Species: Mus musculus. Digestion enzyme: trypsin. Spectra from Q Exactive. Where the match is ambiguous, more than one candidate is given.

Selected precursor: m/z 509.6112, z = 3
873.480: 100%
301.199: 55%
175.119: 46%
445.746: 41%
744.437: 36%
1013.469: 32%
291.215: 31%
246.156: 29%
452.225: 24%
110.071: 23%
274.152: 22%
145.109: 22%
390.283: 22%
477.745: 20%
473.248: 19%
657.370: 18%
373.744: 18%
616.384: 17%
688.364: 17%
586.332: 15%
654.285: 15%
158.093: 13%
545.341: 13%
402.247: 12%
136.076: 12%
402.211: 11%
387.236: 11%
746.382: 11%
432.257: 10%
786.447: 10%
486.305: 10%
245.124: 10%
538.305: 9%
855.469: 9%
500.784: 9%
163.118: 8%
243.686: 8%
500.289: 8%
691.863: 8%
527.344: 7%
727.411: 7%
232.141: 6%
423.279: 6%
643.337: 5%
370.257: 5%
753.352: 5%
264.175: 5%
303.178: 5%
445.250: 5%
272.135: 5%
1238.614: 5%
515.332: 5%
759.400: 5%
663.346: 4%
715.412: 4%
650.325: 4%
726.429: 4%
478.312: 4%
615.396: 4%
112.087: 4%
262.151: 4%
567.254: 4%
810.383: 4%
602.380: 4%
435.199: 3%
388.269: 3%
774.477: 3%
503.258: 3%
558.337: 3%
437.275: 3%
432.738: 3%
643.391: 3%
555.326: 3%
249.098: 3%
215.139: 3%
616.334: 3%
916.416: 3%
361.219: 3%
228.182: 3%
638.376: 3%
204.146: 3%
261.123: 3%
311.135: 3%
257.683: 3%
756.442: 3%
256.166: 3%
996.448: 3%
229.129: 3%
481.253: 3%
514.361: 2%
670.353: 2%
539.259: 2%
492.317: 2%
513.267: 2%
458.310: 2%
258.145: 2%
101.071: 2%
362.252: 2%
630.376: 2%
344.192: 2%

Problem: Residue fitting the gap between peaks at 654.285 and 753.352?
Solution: Peak-to-peak difference 99.067; matches valine (V), residue mass 99.068.

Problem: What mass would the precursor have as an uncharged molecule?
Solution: 1525.812 Da, i.e. (m/z − 1.00728) × 3.

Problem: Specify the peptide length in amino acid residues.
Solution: 10 residues long.

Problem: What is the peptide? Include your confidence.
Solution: (itraq4)-PK(itraq4)PYVSDYNR
Est. probability: 0.99
Other candidates: nothing close

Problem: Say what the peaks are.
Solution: 112.09: R-17 immonium; 136.08: Y immonium; 145.11: cleaved tag; 158.09: y1-17; 175.12: y1; 257.68: b2^2+; 272.14: y2-17; 435.20: y3-17; 437.28: b5^2+; 452.23: y3; 514.36: b2; 538.31: b7^2+; 567.25: y4; 643.34: y9^2+; 654.29: y5; 753.35: y6; 774.48: b4; 916.42: y7; 996.45: y8-17; 1013.47: y8

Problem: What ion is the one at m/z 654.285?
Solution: m/z 654.285, ion y5, the last 5 residues (SDYNR), charge 1+.